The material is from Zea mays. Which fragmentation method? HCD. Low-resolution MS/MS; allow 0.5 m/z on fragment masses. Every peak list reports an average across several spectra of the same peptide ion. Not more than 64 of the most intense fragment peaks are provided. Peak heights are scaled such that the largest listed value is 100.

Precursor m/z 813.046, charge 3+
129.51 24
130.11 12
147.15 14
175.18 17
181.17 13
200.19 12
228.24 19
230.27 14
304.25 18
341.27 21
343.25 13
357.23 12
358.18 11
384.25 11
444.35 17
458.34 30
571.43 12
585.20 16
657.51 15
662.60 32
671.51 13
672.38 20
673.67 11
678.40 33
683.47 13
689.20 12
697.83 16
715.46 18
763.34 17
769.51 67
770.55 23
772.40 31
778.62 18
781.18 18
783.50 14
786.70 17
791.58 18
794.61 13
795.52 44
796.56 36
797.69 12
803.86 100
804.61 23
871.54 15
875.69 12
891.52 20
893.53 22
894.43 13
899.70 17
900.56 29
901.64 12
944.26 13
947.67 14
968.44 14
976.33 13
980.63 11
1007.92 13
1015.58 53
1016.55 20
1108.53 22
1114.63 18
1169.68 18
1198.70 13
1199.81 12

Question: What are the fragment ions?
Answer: 175.18 is y1 +R | 304.25 is y2 +E | 181.17 is y3²⁺ +G | 458.34 is y4 +P | 571.43 is y5 +L | 672.38 is y6 +T | 769.51 is y7 +P | 900.56 is y8 +M | 1015.58 is y9 +D | 1114.63 is y10 +V | 343.25 is b2 +RW | 444.35 is b3 +T | 678.40 is b5 +SM(ox) | 893.53 is b7 +SQ | 980.63 is b8 +S | 1108.53 is b9 +Q | 662.60 is b11²⁺ +NT | 1198.70 is y11-NH3 | 770.55 is y7+i | 894.43 is b7+i | 901.64 is y8+i | 1016.55 is y9+i | 1199.81 is y11-NH3+i

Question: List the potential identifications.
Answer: RWTSM(ox)SQSQNTVDMPTLPGER - 0.98

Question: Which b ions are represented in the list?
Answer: b2, b3, b5, b7, b8, b9 and b11.

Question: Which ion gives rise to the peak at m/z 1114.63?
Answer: m/z 1114.63 is assigned as y10, that is, the last 10 residues (VDMPTLPGER), charge 1+.

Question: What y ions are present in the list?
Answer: y1, y2, y3, y4, y5, y6, y7, y8, y9 and y10.